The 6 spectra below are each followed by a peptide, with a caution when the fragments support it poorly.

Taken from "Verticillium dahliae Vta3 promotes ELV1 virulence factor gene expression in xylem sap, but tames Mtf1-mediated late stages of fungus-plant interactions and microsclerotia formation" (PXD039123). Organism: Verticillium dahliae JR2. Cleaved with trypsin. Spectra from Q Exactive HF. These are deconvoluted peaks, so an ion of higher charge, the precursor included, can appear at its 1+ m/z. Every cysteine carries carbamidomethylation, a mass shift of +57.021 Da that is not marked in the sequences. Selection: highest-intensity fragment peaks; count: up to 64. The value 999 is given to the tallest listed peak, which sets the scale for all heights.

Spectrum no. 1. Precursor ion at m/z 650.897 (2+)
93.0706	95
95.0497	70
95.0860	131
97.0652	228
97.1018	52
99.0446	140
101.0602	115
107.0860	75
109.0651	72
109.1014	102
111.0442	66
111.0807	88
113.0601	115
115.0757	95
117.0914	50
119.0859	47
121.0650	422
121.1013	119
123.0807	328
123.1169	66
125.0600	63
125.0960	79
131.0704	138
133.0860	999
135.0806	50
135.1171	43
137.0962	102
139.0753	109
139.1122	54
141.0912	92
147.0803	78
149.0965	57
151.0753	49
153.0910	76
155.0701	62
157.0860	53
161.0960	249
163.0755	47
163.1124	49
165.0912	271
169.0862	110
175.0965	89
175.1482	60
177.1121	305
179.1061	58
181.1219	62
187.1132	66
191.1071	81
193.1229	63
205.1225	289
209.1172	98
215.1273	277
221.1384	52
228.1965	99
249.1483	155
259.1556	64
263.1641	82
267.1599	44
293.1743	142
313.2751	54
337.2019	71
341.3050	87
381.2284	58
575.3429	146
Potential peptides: no confident match
Precursor neutral mass: 1299.779 Da

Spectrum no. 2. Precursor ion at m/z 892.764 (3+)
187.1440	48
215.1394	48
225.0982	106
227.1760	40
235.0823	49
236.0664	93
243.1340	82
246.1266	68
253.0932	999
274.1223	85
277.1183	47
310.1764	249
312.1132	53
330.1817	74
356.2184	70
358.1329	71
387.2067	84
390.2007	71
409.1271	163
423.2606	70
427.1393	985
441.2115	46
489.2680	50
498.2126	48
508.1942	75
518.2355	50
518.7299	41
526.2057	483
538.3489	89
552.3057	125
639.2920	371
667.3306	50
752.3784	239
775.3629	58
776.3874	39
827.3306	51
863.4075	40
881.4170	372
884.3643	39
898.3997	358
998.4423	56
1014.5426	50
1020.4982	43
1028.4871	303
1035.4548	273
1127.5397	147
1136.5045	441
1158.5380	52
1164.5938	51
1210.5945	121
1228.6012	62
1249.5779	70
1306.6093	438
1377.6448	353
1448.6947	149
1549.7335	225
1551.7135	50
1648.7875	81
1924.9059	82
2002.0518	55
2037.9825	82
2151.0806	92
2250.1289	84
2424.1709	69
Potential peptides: unknown
Precursor neutral mass: 2675.270 Da

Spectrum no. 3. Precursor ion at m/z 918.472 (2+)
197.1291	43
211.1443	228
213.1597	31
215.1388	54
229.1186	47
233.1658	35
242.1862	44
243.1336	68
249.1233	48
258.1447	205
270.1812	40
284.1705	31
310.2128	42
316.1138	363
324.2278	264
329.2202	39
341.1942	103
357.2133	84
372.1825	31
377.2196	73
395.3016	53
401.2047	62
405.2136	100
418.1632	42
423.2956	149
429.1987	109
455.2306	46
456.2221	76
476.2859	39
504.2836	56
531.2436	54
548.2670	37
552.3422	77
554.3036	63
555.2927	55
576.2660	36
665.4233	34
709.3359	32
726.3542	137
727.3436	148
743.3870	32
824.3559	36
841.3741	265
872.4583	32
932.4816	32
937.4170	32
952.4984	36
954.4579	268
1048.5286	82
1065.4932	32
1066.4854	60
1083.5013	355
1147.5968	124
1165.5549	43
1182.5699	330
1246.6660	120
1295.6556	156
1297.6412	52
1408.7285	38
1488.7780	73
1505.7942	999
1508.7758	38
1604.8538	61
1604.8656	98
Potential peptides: not identified
Precursor neutral mass: 1834.929 Da

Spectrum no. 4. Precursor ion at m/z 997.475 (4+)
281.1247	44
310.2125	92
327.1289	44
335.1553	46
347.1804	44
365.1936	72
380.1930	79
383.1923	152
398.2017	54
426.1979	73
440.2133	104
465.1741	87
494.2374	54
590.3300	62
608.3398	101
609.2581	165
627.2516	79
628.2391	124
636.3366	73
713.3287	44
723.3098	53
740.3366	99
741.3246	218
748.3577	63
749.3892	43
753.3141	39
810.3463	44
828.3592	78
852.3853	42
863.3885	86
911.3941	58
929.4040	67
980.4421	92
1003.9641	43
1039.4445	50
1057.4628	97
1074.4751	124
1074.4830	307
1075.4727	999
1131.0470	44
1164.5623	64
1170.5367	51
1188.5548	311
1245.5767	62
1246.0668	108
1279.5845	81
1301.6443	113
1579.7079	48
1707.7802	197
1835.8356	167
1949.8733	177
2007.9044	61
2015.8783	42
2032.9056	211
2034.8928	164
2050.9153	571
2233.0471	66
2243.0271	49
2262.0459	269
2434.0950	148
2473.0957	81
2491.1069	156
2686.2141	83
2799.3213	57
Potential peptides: no peptide assigned
Precursor neutral mass: 3985.871 Da

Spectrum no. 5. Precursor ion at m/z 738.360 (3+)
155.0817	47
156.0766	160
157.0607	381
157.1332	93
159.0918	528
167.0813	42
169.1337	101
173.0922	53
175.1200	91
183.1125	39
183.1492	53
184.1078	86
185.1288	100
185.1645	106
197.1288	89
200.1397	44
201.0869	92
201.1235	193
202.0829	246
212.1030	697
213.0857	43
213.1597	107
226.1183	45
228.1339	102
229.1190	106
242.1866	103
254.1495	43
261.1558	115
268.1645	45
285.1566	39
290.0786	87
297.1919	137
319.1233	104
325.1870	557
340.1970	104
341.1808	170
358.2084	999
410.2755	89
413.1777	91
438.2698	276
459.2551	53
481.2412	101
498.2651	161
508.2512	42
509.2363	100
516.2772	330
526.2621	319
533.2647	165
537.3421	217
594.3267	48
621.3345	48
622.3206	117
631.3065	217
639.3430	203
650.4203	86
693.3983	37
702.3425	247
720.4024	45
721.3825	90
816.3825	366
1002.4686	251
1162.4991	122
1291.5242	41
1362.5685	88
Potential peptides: none found
Precursor neutral mass: 2212.058 Da

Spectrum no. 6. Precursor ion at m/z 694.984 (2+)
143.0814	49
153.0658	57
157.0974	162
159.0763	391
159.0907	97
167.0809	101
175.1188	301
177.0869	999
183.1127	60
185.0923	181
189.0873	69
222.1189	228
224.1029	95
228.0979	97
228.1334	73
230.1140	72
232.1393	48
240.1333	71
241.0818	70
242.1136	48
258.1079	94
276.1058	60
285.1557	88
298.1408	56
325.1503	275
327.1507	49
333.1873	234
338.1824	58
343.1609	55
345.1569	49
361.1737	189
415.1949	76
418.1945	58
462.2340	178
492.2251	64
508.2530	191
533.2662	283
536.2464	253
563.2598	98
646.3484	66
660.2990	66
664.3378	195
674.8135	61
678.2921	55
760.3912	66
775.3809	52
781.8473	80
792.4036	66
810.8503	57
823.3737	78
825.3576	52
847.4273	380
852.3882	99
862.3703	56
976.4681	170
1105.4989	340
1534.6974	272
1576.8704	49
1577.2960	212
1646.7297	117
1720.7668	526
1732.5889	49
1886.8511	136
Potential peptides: not identified
Precursor neutral mass: 1387.953 Da